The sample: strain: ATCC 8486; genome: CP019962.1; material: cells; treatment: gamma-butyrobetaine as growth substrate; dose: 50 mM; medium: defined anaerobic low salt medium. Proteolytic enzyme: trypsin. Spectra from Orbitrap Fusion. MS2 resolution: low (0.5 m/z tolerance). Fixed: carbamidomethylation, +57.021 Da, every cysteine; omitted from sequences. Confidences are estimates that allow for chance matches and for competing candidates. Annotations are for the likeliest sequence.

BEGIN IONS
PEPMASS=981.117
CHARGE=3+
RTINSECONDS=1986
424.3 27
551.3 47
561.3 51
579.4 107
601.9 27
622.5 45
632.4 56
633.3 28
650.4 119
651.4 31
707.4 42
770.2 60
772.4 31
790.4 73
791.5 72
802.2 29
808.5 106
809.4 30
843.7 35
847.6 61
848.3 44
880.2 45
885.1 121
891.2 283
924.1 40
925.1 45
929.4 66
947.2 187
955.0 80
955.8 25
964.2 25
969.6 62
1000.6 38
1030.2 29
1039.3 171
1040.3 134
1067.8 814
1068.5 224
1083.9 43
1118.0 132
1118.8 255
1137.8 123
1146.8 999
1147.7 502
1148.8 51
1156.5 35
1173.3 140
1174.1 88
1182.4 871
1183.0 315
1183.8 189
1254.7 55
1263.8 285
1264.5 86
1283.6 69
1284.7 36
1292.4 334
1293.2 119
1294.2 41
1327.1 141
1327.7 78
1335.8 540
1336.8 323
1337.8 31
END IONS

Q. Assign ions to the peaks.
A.
ion	m/z
y8	1000.6
y17^2	1039.3
y18^2 +G	1067.8
y19^2 +T	1118.0
y20^2 +G	1146.8
y21^2 +A	1182.4
y22^2 +Y	1263.8
y23^2 +G	1292.4
y24^2 +S	1335.8
y24^3	891.2
b6	579.4
b7 +A	650.4
b8 +G	707.4
b9 +T	808.5
y20-18^2	1137.8
y21-18^2	1173.3
y24-18^3	885.1
b6-18	561.3
b7-18	632.4
b9-18	790.4
b7-18 13C	633.3
b7 13C	651.4
b9 13C	809.4

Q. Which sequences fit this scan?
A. DGVSGYAGTGPWVLAEHEDNQYATFTR (99%)